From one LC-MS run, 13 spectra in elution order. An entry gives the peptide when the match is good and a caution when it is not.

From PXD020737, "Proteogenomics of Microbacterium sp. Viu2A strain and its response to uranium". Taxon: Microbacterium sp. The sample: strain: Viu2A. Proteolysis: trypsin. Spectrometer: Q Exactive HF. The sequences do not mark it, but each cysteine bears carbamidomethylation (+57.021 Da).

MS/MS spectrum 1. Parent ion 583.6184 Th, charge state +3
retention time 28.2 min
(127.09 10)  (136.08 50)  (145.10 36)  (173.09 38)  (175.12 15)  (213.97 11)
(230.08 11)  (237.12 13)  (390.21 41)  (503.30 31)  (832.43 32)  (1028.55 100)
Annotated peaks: y1 +R at 175.12 | y3 +SQ at 390.21 | y4 +L at 503.30 | y7 +SNQ at 832.43 | y9 +PV at 1028.55 | b2 +AT at 173.09 | a2 at 145.10 | immonium Y at 136.08
Proposed sequence: ATYM(ox)THPVSNQLSQR (strong)
PTMs: oxidation on M4 | Chemical formula: C73H117N23O25S | Bond coverage: 6 of 14 | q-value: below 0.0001 | Precursor neutral mass: 1747.833 Da | Stretches of unproven order: A1-T2, Y3-H6, P7-V8, S9-Q11, S13-Q14

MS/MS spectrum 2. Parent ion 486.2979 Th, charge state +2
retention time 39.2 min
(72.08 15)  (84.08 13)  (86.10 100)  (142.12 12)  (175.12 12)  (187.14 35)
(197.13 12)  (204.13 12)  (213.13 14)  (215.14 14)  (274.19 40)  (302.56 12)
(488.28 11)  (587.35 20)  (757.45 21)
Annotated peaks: y2 +GK at 204.13 | y5 +QVG at 488.28 | y6 +V at 587.35 | y8 +AV at 757.45 | b2 +IT at 215.14 | b2-H2O at 197.13 | a2 at 187.14 | immonium V at 72.08 | immonium K-NH3 at 84.08 | immonium L/I at 86.10
Proposed sequence: ITAVVQVGGK (strong)
PTMs: none | Chemical formula: C43H78N12O13 | Bond coverage: 4 of 9 | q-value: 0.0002 | Protein: Leucine--tRNA ligase (leuS, A0A4Y4B777) | Precursor neutral mass: 970.581 Da | Stretches of unproven order: I1-T2, A3-V4, Q6-G8, G9-K10

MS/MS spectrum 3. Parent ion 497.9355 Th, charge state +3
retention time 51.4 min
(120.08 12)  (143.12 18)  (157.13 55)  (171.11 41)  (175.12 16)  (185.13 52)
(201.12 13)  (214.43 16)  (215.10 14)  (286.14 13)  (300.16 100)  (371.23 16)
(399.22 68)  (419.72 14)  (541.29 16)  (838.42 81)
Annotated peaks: y1 +R at 175.12 | y5 at 541.29 | y8 +PAE at 838.42 | y8++ at 419.72 | b2 +LA at 185.13 | b3 +D at 300.16 | b4 +V at 399.22 | a2 at 157.13 | a4 at 371.23 | DV internal at 215.10 | ADV internal at 286.14
Proposed sequence: LADVLAAPAEASAHR (strong)
PTMs: none | Chemical formula: C64H106N20O21 | Bond coverage: 6 of 14 | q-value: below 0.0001 | Precursor neutral mass: 1490.785 Da | Stretches of unproven order: L1-A2, L5-A7, P8-E10, A11-H14

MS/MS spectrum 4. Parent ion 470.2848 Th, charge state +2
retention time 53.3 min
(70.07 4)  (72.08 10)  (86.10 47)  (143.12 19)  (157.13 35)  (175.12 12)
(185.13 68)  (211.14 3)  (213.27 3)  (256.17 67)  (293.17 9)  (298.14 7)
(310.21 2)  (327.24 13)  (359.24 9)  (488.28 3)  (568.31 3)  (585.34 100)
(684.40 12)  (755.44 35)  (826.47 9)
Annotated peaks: y1 +R at 175.12 | y3 +AL at 359.24 | y4 +E at 488.28 | y5 +P at 585.34 | y5++ at 293.17 | y6 +V at 684.40 | y7 +A at 755.44 | y8 +A at 826.47 | b2 +LA at 185.13 | b3 +A at 256.17 | y5-NH3 at 568.31 | a2 at 157.13 | PEA internal at 298.14 | immonium P at 70.07 | immonium V at 72.08 | immonium L/I at 86.10
Proposed sequence: LAAVPEALR (very strong)
PTMs: none | Chemical formula: C42H74N12O12 | Bond coverage: 7 of 8 | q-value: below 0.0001 | Precursor neutral mass: 938.555 Da | Stretches of unproven order: A7-L8

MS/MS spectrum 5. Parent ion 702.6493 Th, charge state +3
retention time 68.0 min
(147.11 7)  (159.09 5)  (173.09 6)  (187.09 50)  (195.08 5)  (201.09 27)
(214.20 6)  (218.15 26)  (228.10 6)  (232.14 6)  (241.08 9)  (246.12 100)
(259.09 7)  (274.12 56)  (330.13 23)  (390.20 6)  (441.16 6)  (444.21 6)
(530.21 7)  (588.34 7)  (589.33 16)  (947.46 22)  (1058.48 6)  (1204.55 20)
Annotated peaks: y1 +K at 147.11 | y2 +A at 218.15 | y4 +GD at 390.20 | y6 +AK at 589.33 | y9 +GWD at 947.46 | y11 +EQ at 1204.55 | b2 +SW at 274.12 | y4-NH3++ at 187.09 | y10-NH3 at 1058.48 | a2 at 246.12 | AE-CO internal at 173.09 | AE internal at 201.09 | EE-H2O internal at 241.08 | EE internal at 259.09 | AEE internal at 330.13 | immonium W at 159.09
Proposed sequence: SWAEEEAVEQGWDAKGDAK (strong)
PTMs: none | Chemical formula: C91H132N24O34 | Bond coverage: 7 of 18 | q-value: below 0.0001 | Protein: SPOR domain-containing protein (NMQ05_08305, A0ACD4BAZ1) | Precursor neutral mass: 2104.926 Da | Stretches of unproven order: S1-W2, A3-V8, E9-Q10, G11-D13, A14-K15, G16-D17

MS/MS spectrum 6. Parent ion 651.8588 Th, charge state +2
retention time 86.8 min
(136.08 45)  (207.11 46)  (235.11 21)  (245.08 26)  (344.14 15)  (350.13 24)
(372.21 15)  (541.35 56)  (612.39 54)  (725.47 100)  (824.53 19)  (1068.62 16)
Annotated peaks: y5 at 541.35 | y6 +A at 612.39 | y7 +L at 725.47 | y8 +V at 824.53 | y10 +DE at 1068.62 | b2 +AY at 235.11 | b3 +D at 350.13 | a2 at 207.11 | DE internal at 245.08 | DEV internal at 344.14 | immonium Y at 136.08
Proposed sequence: AYDEVLAPLGVR (very strong)
PTMs: none | Chemical formula: C59H95N15O18 | Bond coverage: 6 of 11 | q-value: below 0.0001 | Precursor neutral mass: 1301.703 Da | Stretches of unproven order: A1-Y2, P8-R12

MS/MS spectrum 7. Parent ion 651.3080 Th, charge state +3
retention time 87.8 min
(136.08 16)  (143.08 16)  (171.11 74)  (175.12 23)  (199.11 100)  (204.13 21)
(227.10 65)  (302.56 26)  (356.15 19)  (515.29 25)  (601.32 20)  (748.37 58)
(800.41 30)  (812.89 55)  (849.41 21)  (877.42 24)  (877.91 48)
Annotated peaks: y1 +R at 175.12 | y9++ at 515.29 | y11++ +GD at 601.32 | y13++ +YM at 748.37 | y14++ +E at 812.89 | y15++ +E at 877.42 | b2 +TP at 199.11 | y7-NH3 at 800.41 | a2 at 171.11 | PE internal at 227.10 | PEE internal at 356.15 | immonium Y at 136.08
Proposed sequence: TPEEYMGDVIGDLNSRR (strong)
PTMs: none | Chemical formula: C81H130N24O30S | Bond coverage: 6 of 16 | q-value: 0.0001 | Precursor neutral mass: 1950.902 Da | Stretches of unproven order: T1-P2, Y5-M6, G7-D8, V9-R16

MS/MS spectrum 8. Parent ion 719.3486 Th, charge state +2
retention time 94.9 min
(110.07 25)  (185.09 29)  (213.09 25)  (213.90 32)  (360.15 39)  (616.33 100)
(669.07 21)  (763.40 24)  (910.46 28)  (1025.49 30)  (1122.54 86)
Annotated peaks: y6 at 616.33 | y7 +F at 763.40 | y8 +F at 910.46 | y9 +D at 1025.49 | y10 +P at 1122.54 | PD-CO internal at 185.09 | PD internal at 213.09 | PDF internal at 360.15
Proposed sequence: SDIPDFFPGDTVK (strong)
PTMs: none | Chemical formula: C66H96N14O22 | Bond coverage: 5 of 12 | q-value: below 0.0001 | Protein: Large ribosomal subunit protein bL19 (rplS, A0A4Y4B2M0) | Precursor neutral mass: 1436.683 Da | Stretches of unproven order: S1-I3, P8-K13

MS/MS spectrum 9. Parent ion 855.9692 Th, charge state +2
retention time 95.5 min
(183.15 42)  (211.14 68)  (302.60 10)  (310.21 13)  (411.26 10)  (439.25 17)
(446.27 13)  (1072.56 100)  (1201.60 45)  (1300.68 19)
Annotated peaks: y4 at 446.27 | y10 at 1072.56 | y11 +E at 1201.60 | y12 +V at 1300.68 | b4 at 411.26 | IP-CO internal at 183.15 | IP internal at 211.14 | PLV internal at 310.21 | PLVE internal at 439.25
Proposed sequence: SIPLVEPTALEDGTLR (strong)
PTMs: none | Chemical formula: C75H127N19O26 | Bond coverage: 4 of 15 | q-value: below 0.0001 | Precursor neutral mass: 1709.924 Da | Stretches of unproven order: S1-L4, P7-D12, G13-R16

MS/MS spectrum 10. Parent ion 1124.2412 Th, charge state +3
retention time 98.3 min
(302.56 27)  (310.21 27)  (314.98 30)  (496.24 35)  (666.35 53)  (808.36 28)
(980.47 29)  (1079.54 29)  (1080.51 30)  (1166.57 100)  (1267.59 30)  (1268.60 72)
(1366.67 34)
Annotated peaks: y4 at 496.24 | y6 +GL at 666.35 | y9 +DQA at 980.47 | y10 +V at 1079.54 | y11 +S at 1166.57 | y12 +T at 1267.59 | PVL internal at 310.21
Proposed sequence: VTFTSSDNANKLSPVLITSQTSVDQAGLDSFK (weak)
Precursor neutral mass: 3369.702 Da

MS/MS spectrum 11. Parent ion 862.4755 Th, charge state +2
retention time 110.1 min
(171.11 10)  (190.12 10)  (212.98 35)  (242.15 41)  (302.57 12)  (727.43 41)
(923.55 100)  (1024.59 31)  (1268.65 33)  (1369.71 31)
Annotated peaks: y6 at 727.43 | y8 +PV at 923.55 | y9 +T at 1024.59 | y11 +DE at 1268.65 | y12 +T at 1369.71 | b3 +ALG at 242.15 | LG internal at 171.11
Proposed sequence: ALGLTDETPVPLGWVR (strong)
PTMs: none | Chemical formula: C79H126N20O23 | Bond coverage: 6 of 15 | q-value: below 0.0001 | Precursor neutral mass: 1722.936 Da | Stretches of unproven order: A1-G3, D6-E7, P9-V10, P11-R16

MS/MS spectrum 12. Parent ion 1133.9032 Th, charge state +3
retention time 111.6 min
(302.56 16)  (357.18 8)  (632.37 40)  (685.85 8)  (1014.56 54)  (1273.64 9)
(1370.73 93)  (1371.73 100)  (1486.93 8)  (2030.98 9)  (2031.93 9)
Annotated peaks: y6 at 632.37 | y10 at 1014.56 | y14 at 1370.73 | y14++ at 685.85 | PGTT internal at 357.18 | y14 isotope at 1371.73
Proposed sequence: DAPTPDYTEATLRDEAGLLPGTTPIGDGSILSR (weak)
Precursor neutral mass: 3398.688 Da

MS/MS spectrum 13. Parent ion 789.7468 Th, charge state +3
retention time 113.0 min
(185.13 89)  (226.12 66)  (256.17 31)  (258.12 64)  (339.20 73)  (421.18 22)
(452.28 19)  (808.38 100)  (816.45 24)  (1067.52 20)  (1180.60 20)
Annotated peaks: y7 at 808.38 | y9 +MK at 1067.52 | y10 +L at 1180.60 | y14++ at 816.45 | b2 +IA at 185.13 | b3 +A at 256.17 | PQ internal at 226.12 | AW internal at 258.12 | PQI internal at 339.20 | AWY internal at 421.18
Proposed sequence: IAAWYMPQIILMKPDGTQYK (strong)
PTMs: none | Chemical formula: C111H171N25O28S2 | Bond coverage: 6 of 19 | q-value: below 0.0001 | Precursor neutral mass: 2366.219 Da | Stretches of unproven order: I1-A2, W4-M6, P7-I10, M12-K13, P14-K20